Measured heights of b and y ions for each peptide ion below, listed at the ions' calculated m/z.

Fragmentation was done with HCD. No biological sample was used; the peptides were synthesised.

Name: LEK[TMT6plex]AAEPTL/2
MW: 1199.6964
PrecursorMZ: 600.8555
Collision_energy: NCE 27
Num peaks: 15
233.150 11 y2
243.134 3 b2
330.202 97 y3
336.218 1 b4(2+)
371.737 3 b5(2+)
436.258 8 b6(2+)
459.245 6 y4
484.784 7 b7(2+)
535.308 13 b8(2+)
544.313 1 y8(2+)
600.392 6 b3
671.429 7 b4
742.466 17 b5
871.509 100 b6
958.577 1 y7

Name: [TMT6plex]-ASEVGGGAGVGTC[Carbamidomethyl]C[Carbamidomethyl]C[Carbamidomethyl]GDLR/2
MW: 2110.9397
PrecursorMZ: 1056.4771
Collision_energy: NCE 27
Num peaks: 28
175.119 8 y1
288.203 100 y2
301.207 10 b1
388.239 5 b2
403.230 1 y3
460.251 2 y4
517.282 24 b3
616.350 23 b4
620.282 2 y5
673.372 8 b5
730.393 5 b6
780.313 2 y6
787.415 4 b7
798.340 1 y16(2+)
858.452 12 b8
915.473 7 b9
940.343 2 y7
1014.542 14 b10
1071.563 3 b11
1098.412 11 y9
1172.611 4 b12
1197.481 2 y10
1254.502 6 y11
1325.540 2 y12
1439.582 2 y14
1496.604 9 y15
1595.672 3 y16
1824.751 12 b17

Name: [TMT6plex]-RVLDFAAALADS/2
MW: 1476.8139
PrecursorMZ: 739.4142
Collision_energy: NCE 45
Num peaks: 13
106.050 8 y1
221.077 12 y2
386.271 16 b1
466.282 100 b6(2+)
485.340 4 b2
501.800 79 b7(2+)
537.319 22 b8(2+)
598.424 7 b3
713.451 53 b4
860.519 14 b5
931.556 21 b6
1002.593 19 b7
1073.630 10 b8

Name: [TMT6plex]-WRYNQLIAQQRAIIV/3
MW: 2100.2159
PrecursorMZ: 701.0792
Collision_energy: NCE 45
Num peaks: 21
118.086 16 y1
231.170 42 y2
286.679 30 b2(2+)
344.254 11 y3
416.250 28 b1
425.232 25 b4(2+)
489.261 97 b5(2+)
545.803 100 b6(2+)
571.393 9 y5
572.351 15 b2
602.345 87 b7(2+)
637.864 62 b8(2+)
701.893 49 b9(2+)
765.923 32 b10(2+)
827.510 16 y7
849.457 34 b4
898.547 63 y8
977.515 21 b5
1011.631 47 y9
1090.599 18 b6
1124.715 15 y10

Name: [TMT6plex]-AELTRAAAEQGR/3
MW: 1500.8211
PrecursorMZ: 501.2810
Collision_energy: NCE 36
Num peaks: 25
175.119 40 y1
232.140 10 y2
245.124 1 y4(2+)
280.643 3 y5(2+)
301.207 13 b1
316.162 2 y6(2+)
360.199 68 y3
400.745 49 b5(2+)
429.731 7 y8(2+)
430.250 64 b2
436.264 5 b6(2+)
471.782 16 b7(2+)
480.254 6 y9(2+)
489.242 32 y4
507.301 43 b8(2+)
536.797 49 y10(2+)
543.334 56 b3
560.279 57 y5
571.822 100 b9(2+)
601.318 15 y11(2+)
631.316 49 y6
635.851 32 b10(2+)
644.382 18 b4
664.362 40 b11(2+)
702.353 60 y7

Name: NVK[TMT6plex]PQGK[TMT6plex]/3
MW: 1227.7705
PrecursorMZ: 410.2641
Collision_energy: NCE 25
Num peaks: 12
214.119 17 b2
217.152 2 y2(2+)
281.182 4 y3(2+)
286.192 25 b3(2+)
329.708 100 y4(2+)
334.718 2 b4(2+)
376.276 9 y1
433.297 39 y2
508.337 38 y5(2+)
561.356 14 y3
571.377 46 b3
658.409 67 y4

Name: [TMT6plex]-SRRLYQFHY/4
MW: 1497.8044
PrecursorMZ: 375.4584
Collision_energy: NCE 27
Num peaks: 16
182.081 65 y1
210.473 5 b3(3+)
237.155 1 b2(2+)
302.522 2 b5(3+)
315.206 2 b3(2+)
319.140 10 y2
345.208 47 b6(3+)
394.231 42 b7(3+)
439.917 49 b8(3+)
453.280 21 b5(2+)
466.208 5 y3
473.303 1 b2
517.309 93 b6(2+)
590.843 100 b7(2+)
594.267 1 y4
1033.610 1 b6

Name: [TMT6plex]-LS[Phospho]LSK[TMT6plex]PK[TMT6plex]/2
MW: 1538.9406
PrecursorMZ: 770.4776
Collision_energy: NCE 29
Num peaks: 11
343.254 34 b1
376.276 77 y1
473.328 100 y2
510.253 6 b2
515.855 17 y5(2+)
534.317 10 b5(2+)
599.354 11 y6(2+)
830.586 15 y3
917.618 17 y4
1030.703 22 y5
1067.627 11 b5

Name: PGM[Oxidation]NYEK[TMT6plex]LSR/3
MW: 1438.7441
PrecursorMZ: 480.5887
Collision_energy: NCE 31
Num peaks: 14
155.081 25 b2
175.119 11 y1
262.151 6 y2
302.117 11 b3
366.750 17 y4(2+)
375.235 5 y3
416.160 3 b4
431.271 28 y5(2+)
512.803 31 y6(2+)
533.265 3 b7(2+)
569.825 54 y7(2+)
589.807 2 b8(2+)
643.342 28 y8(2+)
671.853 100 y9(2+)

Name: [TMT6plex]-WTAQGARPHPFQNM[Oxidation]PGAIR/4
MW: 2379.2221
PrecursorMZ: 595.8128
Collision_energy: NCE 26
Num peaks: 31
175.119 13 y1
257.161 5 y5(2+)
288.203 2 y2
359.240 2 y3
412.226 3 b9(3+)
416.262 10 y4
493.600 3 b11(3+)
500.780 9 b7(2+)
513.314 54 y5
517.297 5 b2
536.286 8 b12(3+)
536.612 7 y14(3+)
549.306 4 b8(2+)
573.790 2 y10(2+)
574.300 10 b13(3+)
588.334 8 b3
617.836 100 b9(2+)
623.312 1 b14(3+)
660.350 4 y6
666.362 4 b10(2+)
716.393 3 b4
739.896 12 b11(2+)
773.414 2 b5
774.393 7 y7
803.926 7 b12(2+)
804.415 7 y14(2+)
844.451 2 b6
860.947 7 b13(2+)
902.451 5 y8
1000.553 2 b7
1049.520 2 y9

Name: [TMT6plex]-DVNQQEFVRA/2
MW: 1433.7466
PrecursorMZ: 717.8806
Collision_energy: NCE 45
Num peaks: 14
246.156 13 y2
311.171 2 y5(2+)
345.197 100 b1
444.266 47 b2
492.293 17 y4
558.308 41 b3
621.336 3 y5
686.367 24 b4
749.394 3 y6
814.426 13 b5
877.453 2 y7
943.468 13 b6
991.496 3 y8
1090.564 15 y9

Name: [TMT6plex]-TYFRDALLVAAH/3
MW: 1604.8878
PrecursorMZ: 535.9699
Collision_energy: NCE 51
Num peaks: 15
156.077 100 y1
227.114 8 y2
298.151 3 y3
331.218 8 b1
399.229 2 b4(2+)
456.742 23 b5(2+)
492.261 13 b6(2+)
494.281 9 b2
548.803 13 b7(2+)
605.345 7 b8(2+)
641.350 6 b3
654.879 2 b9(2+)
912.478 3 b5
983.515 2 b6
1096.599 3 b7

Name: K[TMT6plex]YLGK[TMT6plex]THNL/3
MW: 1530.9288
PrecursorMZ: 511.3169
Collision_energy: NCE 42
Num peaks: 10
132.102 4 y1
246.145 8 y2
383.204 9 y3
521.328 100 b2
524.850 100 b5(2+)
575.373 75 b6(2+)
634.413 14 b3
643.903 7 b7(2+)
691.434 8 b4
898.531 7 y6